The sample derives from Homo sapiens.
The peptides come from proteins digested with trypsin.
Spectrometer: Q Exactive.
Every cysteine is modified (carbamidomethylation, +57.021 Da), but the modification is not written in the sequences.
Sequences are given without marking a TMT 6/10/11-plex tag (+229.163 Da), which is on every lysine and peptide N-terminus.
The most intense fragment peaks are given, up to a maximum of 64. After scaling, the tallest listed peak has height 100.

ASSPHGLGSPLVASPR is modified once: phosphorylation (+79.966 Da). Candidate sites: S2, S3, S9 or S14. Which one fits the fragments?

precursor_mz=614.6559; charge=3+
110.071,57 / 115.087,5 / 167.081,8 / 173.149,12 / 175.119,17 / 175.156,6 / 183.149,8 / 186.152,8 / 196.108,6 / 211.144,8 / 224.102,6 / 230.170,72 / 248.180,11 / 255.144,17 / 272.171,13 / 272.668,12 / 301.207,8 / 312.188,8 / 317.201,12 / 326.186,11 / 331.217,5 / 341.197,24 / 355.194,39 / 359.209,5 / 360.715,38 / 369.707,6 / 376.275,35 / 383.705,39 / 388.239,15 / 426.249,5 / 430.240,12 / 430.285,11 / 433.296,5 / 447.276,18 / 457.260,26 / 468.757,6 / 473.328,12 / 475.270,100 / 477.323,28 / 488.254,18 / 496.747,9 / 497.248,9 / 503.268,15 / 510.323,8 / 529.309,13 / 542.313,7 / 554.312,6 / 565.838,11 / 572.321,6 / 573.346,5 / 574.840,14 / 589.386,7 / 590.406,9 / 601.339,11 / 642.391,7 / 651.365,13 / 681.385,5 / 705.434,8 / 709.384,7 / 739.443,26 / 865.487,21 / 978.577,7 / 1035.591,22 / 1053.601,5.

Assigned site S9: ASSPHGLGS[+79.9663]PLVASPR. The fragment evidence, y4 at 430.240, y5 at 529.309 and y7 at 739.443, agrees with S9 but not with S14. Compatible with b5^2 at 355.194, b6^2 at 383.705 and b3 at 475.270: S9. Not compatible: S3. The assignment to S9 agrees with b5^2 at 355.194, b6^2 at 383.705 and b3 at 475.270, while the assignment to S2 does not.

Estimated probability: 0.99
Annotation: 110.07: imm. H | 175.12: y1 | 183.15: PL-28 internal | 211.14: PL internal | 230.17: tag ion | 255.14: y2-17 | 272.17: y2 | 301.21: b1 | 341.20: y3-18 | 355.19: b5^2 | 383.71: b6^2 | 388.24: b2 | 430.24: y4 | 447.28: a3 | 457.26: b3-18 | 468.76: b8^2 | 475.27: b3 | 503.27: b9-98^2 | 529.31: y5 | 554.31: b4-18 | 572.32: b4 | 642.39: y6 | 681.39: a5 | 709.38: b5 | 739.44: y7 | 865.49: y9-98 | 978.58: y10-98 | 1035.59: y11-98